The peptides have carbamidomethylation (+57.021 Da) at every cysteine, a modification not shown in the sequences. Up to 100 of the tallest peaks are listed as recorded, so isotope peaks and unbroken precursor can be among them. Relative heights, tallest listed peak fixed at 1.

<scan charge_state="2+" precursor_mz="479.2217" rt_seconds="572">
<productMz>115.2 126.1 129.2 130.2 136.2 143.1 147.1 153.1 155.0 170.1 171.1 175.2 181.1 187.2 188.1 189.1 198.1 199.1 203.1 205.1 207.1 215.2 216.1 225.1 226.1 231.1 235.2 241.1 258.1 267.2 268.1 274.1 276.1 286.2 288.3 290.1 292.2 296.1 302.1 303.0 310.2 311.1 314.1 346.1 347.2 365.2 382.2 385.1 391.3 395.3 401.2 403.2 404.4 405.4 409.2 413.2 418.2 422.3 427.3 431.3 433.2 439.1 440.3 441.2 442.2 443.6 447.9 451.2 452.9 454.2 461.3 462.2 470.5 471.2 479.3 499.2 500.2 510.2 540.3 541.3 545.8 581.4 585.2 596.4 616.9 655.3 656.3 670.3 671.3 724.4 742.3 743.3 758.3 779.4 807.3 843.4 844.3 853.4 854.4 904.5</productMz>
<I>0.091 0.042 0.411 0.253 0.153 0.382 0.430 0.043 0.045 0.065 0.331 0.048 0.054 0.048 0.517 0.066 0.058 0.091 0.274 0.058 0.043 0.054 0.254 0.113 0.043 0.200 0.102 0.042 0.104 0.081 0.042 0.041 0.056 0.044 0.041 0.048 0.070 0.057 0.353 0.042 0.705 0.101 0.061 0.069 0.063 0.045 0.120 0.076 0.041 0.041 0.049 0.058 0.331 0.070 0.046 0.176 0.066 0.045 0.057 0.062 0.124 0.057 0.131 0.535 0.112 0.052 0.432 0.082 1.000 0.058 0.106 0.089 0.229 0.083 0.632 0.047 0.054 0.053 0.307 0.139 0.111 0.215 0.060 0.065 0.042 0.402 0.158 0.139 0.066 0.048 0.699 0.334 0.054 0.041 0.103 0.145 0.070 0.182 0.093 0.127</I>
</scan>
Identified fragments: 147.1 [y1]; 310.2 [y2]; 441.2 [y3]; 540.3 [y4]; 655.3 [y5]; 742.3 [y6]; 843.4 [y7]; 216.1 [b2]; 418.2 [b4]; 129.2 [y1-H2O]; 292.2 [y2-H2O]; 724.4 [y6-H2O]; 198.1 [b2-H2O]; 199.1 [b2-NH3]; 286.2 [b3-NH3]; 401.2 [b4-NH3]; 499.2 [b5-H2O]; 500.2 [b5-NH3]; 188.1 [a2]; 470.5 [precursor-H2O^2+]; 136.2 [immonium Y]; 442.2 [y3 M+1]; 541.3 [y4 M+1]; 656.3 [y5 M+1]; 743.3 [y6 M+1]; 844.3 [y7 M+1]
First choice: NTSDVMYK, 99%
Modified residues: none
Formula: C40H64N10O15S
Theoretical neutral mass: 956.4273 Da
Error: +1.6 ppm
Intensity explained: 41%
Bonds covered: 7 of 7
Protein: Nebulin (NEB, P20929)
Precursor neutral mass: 956.429 Da
Order not fixed by the main ion series: none

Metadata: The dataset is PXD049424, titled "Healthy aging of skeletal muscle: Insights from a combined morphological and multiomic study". Origin (species): Homo sapiens. Cleavage enzyme: trypsin. Acquired on Orbitrap Fusion Lumos with HCD. Expect fragment mass errors of up to 0.5 m/z.